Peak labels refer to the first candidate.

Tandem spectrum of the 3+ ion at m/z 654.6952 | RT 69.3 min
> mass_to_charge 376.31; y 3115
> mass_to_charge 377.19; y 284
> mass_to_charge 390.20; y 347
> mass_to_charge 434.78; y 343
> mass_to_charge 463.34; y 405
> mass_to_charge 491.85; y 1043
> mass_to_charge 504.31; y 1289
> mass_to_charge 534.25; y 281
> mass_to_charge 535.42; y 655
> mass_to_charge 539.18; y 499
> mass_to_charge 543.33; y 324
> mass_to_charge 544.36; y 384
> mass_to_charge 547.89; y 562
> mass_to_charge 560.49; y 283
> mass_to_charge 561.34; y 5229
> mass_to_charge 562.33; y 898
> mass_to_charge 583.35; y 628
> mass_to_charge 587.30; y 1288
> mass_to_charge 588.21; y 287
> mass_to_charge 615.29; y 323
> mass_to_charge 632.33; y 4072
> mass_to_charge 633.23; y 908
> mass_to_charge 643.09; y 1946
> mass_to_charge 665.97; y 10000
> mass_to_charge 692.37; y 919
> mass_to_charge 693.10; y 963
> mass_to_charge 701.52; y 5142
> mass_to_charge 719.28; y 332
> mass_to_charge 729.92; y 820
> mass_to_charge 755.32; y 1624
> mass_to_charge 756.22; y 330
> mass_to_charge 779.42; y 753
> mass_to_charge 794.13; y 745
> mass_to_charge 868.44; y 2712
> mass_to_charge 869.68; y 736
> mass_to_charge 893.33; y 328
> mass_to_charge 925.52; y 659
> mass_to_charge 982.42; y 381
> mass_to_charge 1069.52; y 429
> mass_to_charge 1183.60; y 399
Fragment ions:
* 376.31 = y1 +K[+229.1629]
* 504.31 = y2 +Q
* 561.34 = y3 +G
* 632.33 = y4 +A
* 779.42 = y5 +F
* 390.20 = y5++
* 893.33 = y6 +N
* 547.89 = y9++ +GGS
* 587.30 = b3 +[+229.1629]-EVE
* 755.32 = b5 +PA
* 868.44 = b6 +L
* 925.52 = b7 +G
* 463.34 = b7++
* 982.42 = b8 +G
* 491.85 = b8++
* 1069.52 = b9 +S
* 535.42 = b9++
* 1183.60 = b10 +N
* 665.97 = b11++ +F
* 701.52 = b12++ +A
* 729.92 = b13++ +G
* 543.33 = y3-H2O
* 544.36 = y3-NH3
* 615.29 = y4-NH3
* 583.35 = b10-H2O++
* 692.37 = b12-H2O++
* 377.19 = y1 isotope
* 562.33 = y3 isotope
* 588.21 = b3 isotope
* 633.23 = y4 isotope
* 756.22 = b5 isotope
Shortlist: {"[+229.1629]-EVEPALGGSNFAGQK[+229.1629]": "very strong"}
Elemental formula: C81[13C]8H142N20[15N]2O27
Error: +0.7 ppm
Cleavages seen: 11 of 14
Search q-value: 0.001
Observed mass: 1961.064 Da

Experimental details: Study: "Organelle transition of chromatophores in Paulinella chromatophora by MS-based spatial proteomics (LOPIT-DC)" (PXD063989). The sample was sourced from Paulinella chromatophora. Sample conditions: material: cells; channels: 10 differential centrifugation fractions plus whole cell lysate. The sample was digested using trypsin. Fragmentation by CID; spectra measured on Orbitrap Fusion Lumos. Low-resolution MS/MS; allow 0.5 m/z on fragment masses.